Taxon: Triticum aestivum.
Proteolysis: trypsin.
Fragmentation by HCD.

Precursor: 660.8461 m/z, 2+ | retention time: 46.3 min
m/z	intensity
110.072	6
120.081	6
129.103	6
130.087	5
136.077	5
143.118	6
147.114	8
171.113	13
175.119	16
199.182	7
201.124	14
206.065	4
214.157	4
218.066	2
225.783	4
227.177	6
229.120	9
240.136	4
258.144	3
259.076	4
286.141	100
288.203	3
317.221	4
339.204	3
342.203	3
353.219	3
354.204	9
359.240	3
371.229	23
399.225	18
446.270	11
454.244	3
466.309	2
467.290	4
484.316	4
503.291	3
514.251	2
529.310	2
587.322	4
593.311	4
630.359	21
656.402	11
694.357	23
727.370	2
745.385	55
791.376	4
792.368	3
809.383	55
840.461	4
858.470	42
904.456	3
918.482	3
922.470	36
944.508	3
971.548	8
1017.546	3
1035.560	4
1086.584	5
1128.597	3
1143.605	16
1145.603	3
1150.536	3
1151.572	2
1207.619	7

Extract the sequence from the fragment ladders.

For the precursor at m/z 660.8461 in charge state 2+, the neutral mass is 1319.678 Da.

y ions: C-terminus first, starting mass water plus a proton (19.018):
y1 175.119: +156.101 = R
y2 288.203: +113.084 = L/I
y3 359.240: +71.037 = A
y4 446.270: +87.030 = S
y5 593.311: +147.041 = M(+15.99)
y6 694.357: +101.046 = T
y7 809.383: +115.026 = D
y8 922.470: +113.087 = L/I
y9 1035.560: +113.090 = L/I
Final y -> MH+: 285.12 = perhaps E + R (order unknown)

b series, N-terminal end first, starting from the mass of a proton (1.007):
b2 171.113: +170.106 = perhaps A + V, or G + L/I (order unknown)
b3 286.141: +115.028 = D
b4 399.225: +113.084 = L/I

What the steps support is <170.106>DLLDTM(+15.99)SALR; they leave the rest open. Each L may be isoleucine.

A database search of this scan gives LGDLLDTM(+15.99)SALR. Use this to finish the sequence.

170.106: LG, 170.106 by calculation
The peptide's calculated mass is 1319.676 Da.

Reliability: 0.99
Assigned peaks: 143.118: a(2), 171.113: b(2), 175.119: y(1), 199.182: LL-28 internal, 201.124: DL-28 internal, 227.177: LL internal, 229.120: DL internal, 258.144: a(3), 286.141: b(3), 288.203: y(2), 342.203: DLL internal, 359.240: y(3), 371.229: a(4), 399.225: b(4), 446.270: y(4), 529.310: y(5)-64, 593.311: y(5), 630.359: y(6)-64, 694.357: y(6), 745.385: y(7)-64, 791.376: y(7)-18, 809.383: y(7), 858.470: y(8)-64, 904.456: y(8)-18, 922.470: y(8), 971.548: y(9)-64, 1017.546: y(9)-18, 1035.560: y(9), 1086.584: y(10)-64, 1143.605: y(11)-64